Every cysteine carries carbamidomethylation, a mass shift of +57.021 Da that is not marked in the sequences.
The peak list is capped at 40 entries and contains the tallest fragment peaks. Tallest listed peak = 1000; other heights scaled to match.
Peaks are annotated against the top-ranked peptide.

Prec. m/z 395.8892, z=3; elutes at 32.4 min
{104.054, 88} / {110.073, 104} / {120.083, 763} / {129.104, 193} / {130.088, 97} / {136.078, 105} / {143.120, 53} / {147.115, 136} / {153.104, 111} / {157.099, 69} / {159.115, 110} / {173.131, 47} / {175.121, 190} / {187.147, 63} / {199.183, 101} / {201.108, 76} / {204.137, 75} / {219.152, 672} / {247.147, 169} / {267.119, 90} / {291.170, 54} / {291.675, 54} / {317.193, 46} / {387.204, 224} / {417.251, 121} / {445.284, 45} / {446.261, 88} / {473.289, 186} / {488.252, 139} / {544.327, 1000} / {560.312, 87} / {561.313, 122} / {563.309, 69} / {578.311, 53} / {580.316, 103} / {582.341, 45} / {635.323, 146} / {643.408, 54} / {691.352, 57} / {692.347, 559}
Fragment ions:
147.115 y1+ +K
204.137 y2+ +G
445.284 y4+ +IQ
582.341 y5+ +H
291.675 y5++
129.104 y1-H2O+
130.088 y1-NH3+
446.261 y8-NH3++
110.073 Imm-H
136.078 Imm-Y
Best match: NYQVVHIQGK
Posterior probability: 90%
PTMs: none
Elemental formula: C53H84N16O15
Calculated mass: 1184.6302 Da
Precursor mass error: +13.1 ppm
Explained intensity: 14%
Protein's organism: Carnobacterium maltaromaticum
Neutral mass: 1184.646 Da
Residues whose order the peaks leave open: N1-V5, I7-Q8

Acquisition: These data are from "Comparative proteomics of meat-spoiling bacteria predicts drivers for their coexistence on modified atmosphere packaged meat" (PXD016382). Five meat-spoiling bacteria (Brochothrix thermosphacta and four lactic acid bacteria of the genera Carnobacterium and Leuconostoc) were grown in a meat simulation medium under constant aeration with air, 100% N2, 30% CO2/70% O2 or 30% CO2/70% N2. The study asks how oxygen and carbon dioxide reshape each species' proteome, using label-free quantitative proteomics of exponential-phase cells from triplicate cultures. Experimental condition: material: bacterial cells; medium: meat simulation medium; time: exponential growth phase. Proteins were proteolysed with trypsin. Tandem mass spectra were obtained on Q Exactive HF-X by means of HCD fragmentation.